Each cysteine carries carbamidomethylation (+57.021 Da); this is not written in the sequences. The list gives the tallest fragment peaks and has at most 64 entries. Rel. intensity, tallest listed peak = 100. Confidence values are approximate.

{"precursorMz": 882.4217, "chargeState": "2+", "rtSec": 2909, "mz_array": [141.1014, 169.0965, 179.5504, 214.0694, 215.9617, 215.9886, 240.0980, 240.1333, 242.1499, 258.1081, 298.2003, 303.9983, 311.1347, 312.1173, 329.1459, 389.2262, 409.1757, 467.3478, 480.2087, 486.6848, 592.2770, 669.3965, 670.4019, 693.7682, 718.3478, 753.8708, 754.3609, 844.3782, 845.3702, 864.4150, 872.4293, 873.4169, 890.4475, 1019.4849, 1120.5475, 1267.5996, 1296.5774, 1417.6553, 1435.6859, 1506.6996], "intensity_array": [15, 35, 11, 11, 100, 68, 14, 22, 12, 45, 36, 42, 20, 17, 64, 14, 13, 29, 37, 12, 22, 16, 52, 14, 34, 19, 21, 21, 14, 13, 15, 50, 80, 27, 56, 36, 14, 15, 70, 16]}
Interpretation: QEAPAFTEPDTTTEVK
Posterior probability: 90%
Runners-up: none in contention
PTMs: none; Monoisotopic mass: 1762.8261 Da; Explained intensity: 55%; Bond coverage: 6 of 15; Precursor neutral mass: 1762.829 Da; Residues whose order the peaks leave open: Q1-E2, P4-A5, P9-K16
Labelled peaks: y8+ 890.4475; y9+ 1019.4849; y10+ 1120.5475; y11+ 1267.5996; y13+ 1435.6859; y13++ 718.3478; y14++ 753.8708; b2+ 258.1081; b3+ 329.1459; y8-H2O+ 872.4293; b2-H2O+ 240.0980; b3-H2O+ 311.1347; b3-NH3+ 312.1173; b4-NH3+ 409.1757; b5-NH3+ 480.2087; prec-H2O++ 873.4169; internal AP-CO 141.1014; internal AP 169.0965; internal APA 240.1333

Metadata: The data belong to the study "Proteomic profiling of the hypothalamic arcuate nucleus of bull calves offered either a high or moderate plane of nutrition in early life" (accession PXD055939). Material from Bos taurus was analysed. Sample details: material: hypothalamic arcuate nucleus. Cleaved with trypsin. Acquisition: HCD on Q Exactive HF.